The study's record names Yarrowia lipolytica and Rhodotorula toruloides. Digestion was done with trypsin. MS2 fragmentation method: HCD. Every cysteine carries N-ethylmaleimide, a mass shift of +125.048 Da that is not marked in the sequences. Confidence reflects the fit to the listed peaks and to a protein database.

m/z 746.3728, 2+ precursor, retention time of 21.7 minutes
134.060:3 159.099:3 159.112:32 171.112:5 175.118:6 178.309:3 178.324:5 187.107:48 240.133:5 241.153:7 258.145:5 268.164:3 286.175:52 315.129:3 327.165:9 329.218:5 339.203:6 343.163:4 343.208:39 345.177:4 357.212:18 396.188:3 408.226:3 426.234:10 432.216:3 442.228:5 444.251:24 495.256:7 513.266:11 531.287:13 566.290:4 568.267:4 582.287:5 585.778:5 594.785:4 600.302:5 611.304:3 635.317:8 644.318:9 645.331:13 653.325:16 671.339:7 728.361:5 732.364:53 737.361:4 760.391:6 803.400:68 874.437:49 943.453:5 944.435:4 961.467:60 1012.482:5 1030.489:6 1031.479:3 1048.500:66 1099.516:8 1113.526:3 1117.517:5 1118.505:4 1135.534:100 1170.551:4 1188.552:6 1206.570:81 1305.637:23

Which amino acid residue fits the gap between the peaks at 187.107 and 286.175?
The two peaks differ by 99.068; this matches valine (V), residue mass 99.068.

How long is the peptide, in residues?
The peptide has 16 residues.

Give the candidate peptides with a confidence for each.
SVVASSSAASNSTPAR
How sure: 99%

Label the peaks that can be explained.
a2 = 159.112 | internal VA = 171.112 | y1 = 175.118 | b2 = 187.107 | internal VAS-H2O = 240.133 | internal VAS = 258.145 | b3-H2O = 268.164 | b3 = 286.175 | a4 = 329.218 | b4-H2O = 339.203 | y3 = 343.208 | internal VASS = 345.177 | b4 = 357.212 | b5-H2O = 426.234 | b5 = 444.251 | b6-H2O = 513.266 | b6 = 531.287 | y12++ = 568.267 | y13-H2O++ = 594.785 | b7-H2O = 600.302 | y14-H2O++ = 644.318 | y6 = 645.331 | y14++ = 653.325 | b8-H2O = 671.339 | y7 = 732.364 | p-H2O++ = 737.361 | b9 = 760.391 | y8 = 803.400 | y9 = 874.437 | b11-H2O = 943.453 | b11-NH3 = 944.435 | b11 = 961.467 | b12-H2O = 1030.489 | b12-NH3 = 1031.479 | b12 = 1048.500 | y12-H2O = 1117.517 | y12-NH3 = 1118.505 | y12 = 1135.534 | y13-H2O = 1188.552 | y13 = 1206.570 | y14 = 1305.637

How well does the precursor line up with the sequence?
The mass error is -1.0 ppm, as the calculated m/z is 746.3735.

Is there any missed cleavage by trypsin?
No, none.

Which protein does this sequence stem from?
Citrate synthase (FGENESH: predicted gene_15.240, A0A0K3CQ20, Rhodotorula toruloides), residues 1394 to 1409; the same sequence is also encoded elsewhere (other genes: 2).